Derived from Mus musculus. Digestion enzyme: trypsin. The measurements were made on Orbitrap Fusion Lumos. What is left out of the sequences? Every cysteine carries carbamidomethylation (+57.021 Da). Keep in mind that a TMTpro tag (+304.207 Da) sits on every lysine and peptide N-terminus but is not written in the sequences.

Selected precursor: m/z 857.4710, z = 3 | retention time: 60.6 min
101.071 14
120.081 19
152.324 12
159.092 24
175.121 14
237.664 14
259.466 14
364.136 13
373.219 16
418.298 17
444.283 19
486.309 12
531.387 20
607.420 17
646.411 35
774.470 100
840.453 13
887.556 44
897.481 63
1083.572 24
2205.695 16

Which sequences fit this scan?
LLDQLLAESEAWGPQELTPR
How sure: 99%

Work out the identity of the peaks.
  101.071 Q immonium
  159.092 W immonium
  175.121 y1
  373.219 y3
  418.298 b1
  486.309 y4
  531.387 b2
  646.411 b3
  774.470 b4
  840.453 y7
  887.556 b5
  897.481 y8
  1083.572 y9